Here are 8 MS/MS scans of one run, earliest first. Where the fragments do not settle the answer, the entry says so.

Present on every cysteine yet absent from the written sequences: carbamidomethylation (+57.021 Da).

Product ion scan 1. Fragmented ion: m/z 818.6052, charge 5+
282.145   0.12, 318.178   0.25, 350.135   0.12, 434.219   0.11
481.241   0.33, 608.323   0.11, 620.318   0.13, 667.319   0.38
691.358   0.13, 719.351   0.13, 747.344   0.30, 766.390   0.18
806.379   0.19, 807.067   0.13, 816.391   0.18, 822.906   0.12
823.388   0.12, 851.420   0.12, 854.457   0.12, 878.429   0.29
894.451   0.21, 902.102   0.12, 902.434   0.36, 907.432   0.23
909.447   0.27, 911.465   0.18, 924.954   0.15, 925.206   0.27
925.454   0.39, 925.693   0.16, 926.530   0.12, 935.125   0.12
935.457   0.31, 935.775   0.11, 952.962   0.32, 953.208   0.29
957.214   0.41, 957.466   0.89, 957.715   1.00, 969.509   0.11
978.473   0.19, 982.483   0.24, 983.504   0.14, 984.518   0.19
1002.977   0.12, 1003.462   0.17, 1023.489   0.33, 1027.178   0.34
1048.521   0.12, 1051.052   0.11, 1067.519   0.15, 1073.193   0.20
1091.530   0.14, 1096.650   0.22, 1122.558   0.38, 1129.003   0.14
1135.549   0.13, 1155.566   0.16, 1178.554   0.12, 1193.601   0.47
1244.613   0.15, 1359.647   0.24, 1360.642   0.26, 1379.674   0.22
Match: YVEGYFLHPTGLELLVDHGSTDAGHWAVEQVWYNGK at M+1 (probable, 90%)
Chemical formula: C190H267N47O55
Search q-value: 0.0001
Protein's organism: Homo sapiens
Measured neutral mass: 4087.990 Da (M+1 peak)
Stretches of unproven order: Y1-H8, P9-L15, D17-H18, G19-D22, A23-H25, N34-K36
Assigned peaks: 318.178 (y3); 481.241 (y4); 667.319 (y5); 766.390 (y6); 894.451 (y7); 1023.489 (y8); 1122.558 (y9); 1193.601 (y10); 1379.674 (y11); 822.906 (y14 2+); 1002.977 (y18 2+); 1129.003 (y20 2+); 1178.554 (y21 2+); 1027.178 (y28 3+); 350.135 (int. EGY)

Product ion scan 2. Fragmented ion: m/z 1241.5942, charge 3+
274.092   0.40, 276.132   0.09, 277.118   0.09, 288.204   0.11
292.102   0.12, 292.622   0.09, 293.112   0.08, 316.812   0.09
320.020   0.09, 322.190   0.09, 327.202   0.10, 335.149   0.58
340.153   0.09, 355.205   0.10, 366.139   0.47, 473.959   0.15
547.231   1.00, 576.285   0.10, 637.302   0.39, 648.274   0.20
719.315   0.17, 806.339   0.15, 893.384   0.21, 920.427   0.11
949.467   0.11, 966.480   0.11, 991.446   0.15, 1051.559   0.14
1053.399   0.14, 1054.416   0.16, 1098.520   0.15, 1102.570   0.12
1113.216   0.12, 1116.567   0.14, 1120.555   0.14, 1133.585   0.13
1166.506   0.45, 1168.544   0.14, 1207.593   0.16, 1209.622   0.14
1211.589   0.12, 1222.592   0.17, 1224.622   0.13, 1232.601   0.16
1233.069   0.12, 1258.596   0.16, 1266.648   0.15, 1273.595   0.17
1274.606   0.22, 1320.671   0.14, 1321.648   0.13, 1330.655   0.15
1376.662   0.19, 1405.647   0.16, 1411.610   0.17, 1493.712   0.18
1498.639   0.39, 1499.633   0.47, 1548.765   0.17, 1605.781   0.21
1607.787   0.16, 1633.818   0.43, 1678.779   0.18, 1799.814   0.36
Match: GQHVLLAEQVEDATNGLFSTLSSSAICSSATPDCR at M+1 (favoured, 70%); alternatively GQHVLLAEQVEDATN[Deamidated]GLFSTLSSSAICSSATPDCR (outside chance, 20%)
Either deamidation, or the instrument picked a heavier isotope.
Protein's organism: Homo sapiens
Measured neutral mass: 3721.761 Da (M+1 peak)
Assigned peaks for the leading candidate: 335.149 (y2); 547.231 (y4); 648.274 (y5); 719.315 (y6); 806.339 (y7); 893.384 (y8); 1053.399 (y9); 1166.506 (y10); 1411.610 (y13); 1498.639 (y14); 1799.814 (y17); 1605.781 (b15); 1493.712 (b29-NH3 2+); 1499.633 (y14 iso1)

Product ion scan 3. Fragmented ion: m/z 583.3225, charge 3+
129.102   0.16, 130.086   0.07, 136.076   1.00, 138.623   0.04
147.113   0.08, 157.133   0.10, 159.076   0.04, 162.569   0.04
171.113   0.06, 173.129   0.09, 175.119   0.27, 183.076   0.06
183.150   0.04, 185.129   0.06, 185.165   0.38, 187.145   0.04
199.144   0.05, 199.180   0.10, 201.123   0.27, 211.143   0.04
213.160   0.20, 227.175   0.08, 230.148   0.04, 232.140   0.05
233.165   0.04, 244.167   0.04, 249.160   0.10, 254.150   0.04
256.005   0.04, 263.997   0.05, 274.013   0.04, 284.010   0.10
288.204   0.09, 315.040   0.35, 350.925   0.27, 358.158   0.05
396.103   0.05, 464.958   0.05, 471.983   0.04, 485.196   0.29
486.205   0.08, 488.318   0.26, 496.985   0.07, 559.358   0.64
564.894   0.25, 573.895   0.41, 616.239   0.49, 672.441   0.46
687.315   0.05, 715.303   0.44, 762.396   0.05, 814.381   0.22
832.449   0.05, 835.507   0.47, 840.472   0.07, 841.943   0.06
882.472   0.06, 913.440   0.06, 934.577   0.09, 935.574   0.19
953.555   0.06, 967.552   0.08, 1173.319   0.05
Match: [Delta:H(2)C(2)]-TNDQMVVVYLASLIR (probable, 85%)
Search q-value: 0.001
Protein's organism: Homo sapiens
Measured neutral mass: 1746.946 Da
Stretches of unproven order: T1-Q4, S12-L13
Assigned peaks: 175.119 (y1); 288.204 (y2); 488.318 (y4); 559.358 (y5); 672.441 (y6); 835.507 (y7); 934.577 (y8); 485.196 (b4); 616.239 (b5); 715.303 (b6); 814.381 (b7); 913.440 (b8); 687.315 (a6); 157.133 (int. LA-CO); 159.076 (int. AS); 173.129 (int. SL-CO); 185.129 (int. LA); 199.144 (int. VV); 199.180 (int. LI-CO); 201.123 (int. SL); 227.175 (int. LI); 136.076 (imm. Y)

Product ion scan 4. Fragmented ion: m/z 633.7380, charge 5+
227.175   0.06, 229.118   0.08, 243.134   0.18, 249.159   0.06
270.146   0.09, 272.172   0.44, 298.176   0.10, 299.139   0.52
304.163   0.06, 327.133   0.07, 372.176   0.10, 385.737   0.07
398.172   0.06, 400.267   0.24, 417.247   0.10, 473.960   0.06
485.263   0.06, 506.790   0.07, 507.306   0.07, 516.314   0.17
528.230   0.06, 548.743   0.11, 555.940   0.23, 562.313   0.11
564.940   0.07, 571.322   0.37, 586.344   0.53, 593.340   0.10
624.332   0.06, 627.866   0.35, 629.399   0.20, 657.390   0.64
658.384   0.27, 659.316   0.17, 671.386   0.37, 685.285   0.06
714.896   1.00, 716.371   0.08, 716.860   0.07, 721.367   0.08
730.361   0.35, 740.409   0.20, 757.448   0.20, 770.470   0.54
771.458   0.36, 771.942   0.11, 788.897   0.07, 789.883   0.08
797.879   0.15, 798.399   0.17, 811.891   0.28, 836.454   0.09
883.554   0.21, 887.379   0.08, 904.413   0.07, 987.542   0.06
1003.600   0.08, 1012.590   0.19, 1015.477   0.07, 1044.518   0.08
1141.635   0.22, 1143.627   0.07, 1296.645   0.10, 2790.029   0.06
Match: YYDKDTTKPISFYLSSLEELLAWKPR at M+1 (secure, 99%)
Chemical formula: C149H223N33O43
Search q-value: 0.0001
Protein's organism: Homo sapiens
Measured neutral mass: 3163.654 Da (M+1 peak)
Stretches of unproven order: D3-D5, P9-F12, P25-R26
Assigned peaks: 272.172 (y2); 400.267 (y3); 586.344 (y4); 657.390 (y5); 770.470 (y6); 385.737 (y6 2+); 883.554 (y7); 1012.590 (y8); 1141.635 (y9); 571.322 (y9 2+); 627.866 (y10 2+); 671.386 (y11 2+); 714.896 (y12 2+); 327.133 (b2); 685.285 (b5); 887.379 (b7); 1015.477 (b8); 730.361 (b12 2+); 811.891 (b13 2+); 562.313 (y9-H2O 2+); 299.139 (a2); 227.175 (int. LL); 243.134 (int. LE); 298.176 (int. PIS); 372.176 (int. LEE); 398.172 (int. SFY); 485.263 (int. LEEL)

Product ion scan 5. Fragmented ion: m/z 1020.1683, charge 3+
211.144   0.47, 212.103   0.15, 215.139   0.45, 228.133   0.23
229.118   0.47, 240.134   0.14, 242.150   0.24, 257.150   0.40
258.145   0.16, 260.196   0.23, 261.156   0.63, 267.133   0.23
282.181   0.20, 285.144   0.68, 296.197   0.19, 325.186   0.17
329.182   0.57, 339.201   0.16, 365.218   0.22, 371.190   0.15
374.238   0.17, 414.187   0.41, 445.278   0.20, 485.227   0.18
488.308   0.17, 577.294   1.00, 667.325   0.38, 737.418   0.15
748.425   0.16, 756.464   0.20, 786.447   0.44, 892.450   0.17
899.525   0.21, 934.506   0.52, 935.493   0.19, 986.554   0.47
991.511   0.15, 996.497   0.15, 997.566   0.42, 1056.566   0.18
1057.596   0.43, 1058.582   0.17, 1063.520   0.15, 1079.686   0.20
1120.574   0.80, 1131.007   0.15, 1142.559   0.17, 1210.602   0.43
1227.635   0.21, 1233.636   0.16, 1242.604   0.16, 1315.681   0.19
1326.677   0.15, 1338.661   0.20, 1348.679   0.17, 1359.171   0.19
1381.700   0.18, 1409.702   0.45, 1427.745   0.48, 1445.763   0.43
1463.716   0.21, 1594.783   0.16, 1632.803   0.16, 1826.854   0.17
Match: [Acetyl]-LEEASLLHQFQADADDIDAWM[Oxidation]LDILK (probable, 85%)
Chemical formula: C136H208N32O46S
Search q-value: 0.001
Protein's organism: Homo sapiens
Measured neutral mass: 3057.483 Da
Stretches of unproven order: L1-E2, S5-H8, Q9-F10, D13-A14, D18-A19, M21-L22, D23-I24, L25-K26
Assigned peaks: 260.196 (y2); 488.308 (y4); 748.425 (y6); 934.506 (y7); 1120.574 (y9); 1233.636 (y10); 1348.679 (y11); 1463.716 (y12); 285.144 (b2); 414.187 (b3); 485.227 (b4); 935.493 (b8); 1210.602 (b10); 1338.661 (b11); 1409.702 (b12); 1056.566 (y9-CH4SO); 267.133 (b2-H2O); 667.325 (b6-H2O); 257.150 (a2)

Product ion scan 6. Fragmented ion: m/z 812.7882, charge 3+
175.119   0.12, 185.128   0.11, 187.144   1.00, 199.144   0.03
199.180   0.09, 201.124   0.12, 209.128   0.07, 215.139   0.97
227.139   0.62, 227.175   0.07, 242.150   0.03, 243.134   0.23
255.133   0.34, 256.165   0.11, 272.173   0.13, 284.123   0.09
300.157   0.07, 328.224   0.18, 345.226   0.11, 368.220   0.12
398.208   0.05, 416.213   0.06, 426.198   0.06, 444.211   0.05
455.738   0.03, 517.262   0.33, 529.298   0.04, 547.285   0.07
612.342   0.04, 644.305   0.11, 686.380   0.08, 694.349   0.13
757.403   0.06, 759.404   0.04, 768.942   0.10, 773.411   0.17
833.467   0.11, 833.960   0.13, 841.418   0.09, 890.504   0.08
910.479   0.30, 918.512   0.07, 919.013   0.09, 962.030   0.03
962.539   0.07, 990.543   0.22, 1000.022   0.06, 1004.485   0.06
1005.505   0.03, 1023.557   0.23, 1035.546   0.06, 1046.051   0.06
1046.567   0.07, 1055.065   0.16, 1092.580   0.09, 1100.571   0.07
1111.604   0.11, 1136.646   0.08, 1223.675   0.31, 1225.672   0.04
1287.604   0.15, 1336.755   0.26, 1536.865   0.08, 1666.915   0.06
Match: TLLEGSGLESIISIIHSSLAE[Methyl]PR (probable, 85%)
Chemical formula: C107H182N28O36
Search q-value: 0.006
Protein's organism: Homo sapiens
Measured neutral mass: 2435.343 Da
Stretches of unproven order: T1-L2, G7-L8, S10-I11, S18-E21
Assigned peaks: 175.119 (y1); 272.173 (y2); 686.380 (y6); 773.411 (y7); 910.479 (y8); 455.738 (y8 2+); 1023.557 (y9); 1136.646 (y10); 1223.675 (y11); 612.342 (y11 2+); 1336.755 (y12); 1536.865 (y14); 768.942 (y14 2+); 833.467 (y15 2+); 918.512 (y17 2+); 962.030 (y18 2+); 990.543 (y19 2+); 1055.065 (y20 2+); 1111.604 (y21 2+); 215.139 (b2); 328.224 (b3); 1100.571 (b11); 398.208 (y3-NH3); 1046.051 (y20-H2O 2+); 187.144 (a2); 185.128 (int. LA); 199.180 (int. LL-CO); 201.124 (int. SI); 227.175 (int. LL); 243.134 (int. LE); 300.157 (int. LEG); 919.013 (y17 2+ iso1); 962.539 (y18 2+ iso1)

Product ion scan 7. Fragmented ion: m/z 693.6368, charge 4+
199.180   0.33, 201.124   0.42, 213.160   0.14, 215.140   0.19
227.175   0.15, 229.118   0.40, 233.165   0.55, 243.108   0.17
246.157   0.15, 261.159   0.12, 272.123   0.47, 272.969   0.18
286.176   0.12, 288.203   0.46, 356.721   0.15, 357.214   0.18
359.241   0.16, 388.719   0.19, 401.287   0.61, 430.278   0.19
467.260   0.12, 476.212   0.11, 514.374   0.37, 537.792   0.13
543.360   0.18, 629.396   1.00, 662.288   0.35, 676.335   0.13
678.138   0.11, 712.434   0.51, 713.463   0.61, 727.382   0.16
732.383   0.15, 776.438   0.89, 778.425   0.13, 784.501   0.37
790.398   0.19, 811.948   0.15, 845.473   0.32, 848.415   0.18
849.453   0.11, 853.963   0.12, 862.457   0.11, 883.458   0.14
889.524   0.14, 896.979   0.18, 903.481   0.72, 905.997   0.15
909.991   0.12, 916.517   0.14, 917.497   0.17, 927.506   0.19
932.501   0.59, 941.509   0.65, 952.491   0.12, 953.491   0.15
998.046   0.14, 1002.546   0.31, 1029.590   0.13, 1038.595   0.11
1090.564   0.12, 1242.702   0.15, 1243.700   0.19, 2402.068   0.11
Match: KKDDFVDLLLQHIGTSAIM[Oxidation]DLLLR at M+1 (probable, 90%)
Chemical formula: C124H208N32O37S
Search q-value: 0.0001
Protein's organism: Homo sapiens
Measured neutral mass: 2770.518 Da (M+1 peak)
Stretches of unproven order: K1-D7, L10-G14, T15-S16, L23-R24
Assigned peaks: 288.203 (y2); 401.287 (y3); 514.374 (y4); 629.396 (y5); 776.438 (y6); 388.719 (y6 2+); 889.524 (y7); 848.415 (b7); 537.792 (b9 2+); 811.948 (b14 2+); 905.997 (b16 2+); 941.509 (b17 2+); 998.046 (b18 2+); 712.434 (y6-CH4SO); 356.721 (y6-CH4SO 2+); 1029.590 (y9-H2O); 853.963 (b15-NH3 2+); 896.979 (b16-H2O 2+); 932.501 (b17-H2O 2+)

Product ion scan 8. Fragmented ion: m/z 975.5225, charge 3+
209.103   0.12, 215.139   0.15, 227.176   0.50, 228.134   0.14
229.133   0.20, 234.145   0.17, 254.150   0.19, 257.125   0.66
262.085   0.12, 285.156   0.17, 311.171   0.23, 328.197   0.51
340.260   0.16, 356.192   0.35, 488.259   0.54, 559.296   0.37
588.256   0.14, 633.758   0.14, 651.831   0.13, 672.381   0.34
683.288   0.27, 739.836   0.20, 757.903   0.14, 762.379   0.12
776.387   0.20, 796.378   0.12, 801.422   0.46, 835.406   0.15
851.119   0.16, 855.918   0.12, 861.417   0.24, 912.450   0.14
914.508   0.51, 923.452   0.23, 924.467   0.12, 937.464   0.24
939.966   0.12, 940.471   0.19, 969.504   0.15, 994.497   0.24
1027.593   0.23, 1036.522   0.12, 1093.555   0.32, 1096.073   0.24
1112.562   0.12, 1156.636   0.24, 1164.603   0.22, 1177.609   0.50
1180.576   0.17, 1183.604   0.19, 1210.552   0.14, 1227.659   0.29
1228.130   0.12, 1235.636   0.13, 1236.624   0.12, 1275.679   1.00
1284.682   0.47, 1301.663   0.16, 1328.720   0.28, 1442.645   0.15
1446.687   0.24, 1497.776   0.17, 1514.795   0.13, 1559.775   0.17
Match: VNAALTIQLFSQLFHFINMWLFNR at M+1 (uncertain, 40%)
Measured neutral mass: 2923.546 Da (M+1 peak)
Assigned peaks: 1093.555 (y8); 1177.609 (y18 2+); 1228.130 (y19 2+); 1284.682 (y20 2+); 285.156 (b3); 356.192 (b4); 1112.562 (y17-NH3 2+); 1275.679 (y20-H2O 2+); 1235.636 (b21-H2O 2+); 328.197 (a4); 969.504 (p-NH3 3+); 257.125 (int. NAA)

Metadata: Species sampled: Homo sapiens. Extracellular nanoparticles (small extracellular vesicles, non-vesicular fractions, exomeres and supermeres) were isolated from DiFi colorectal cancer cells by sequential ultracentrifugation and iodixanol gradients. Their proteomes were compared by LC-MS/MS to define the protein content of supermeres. Cleavage enzyme: trypsin. Spectra were recorded on Q Exactive Plus using HCD fragmentation.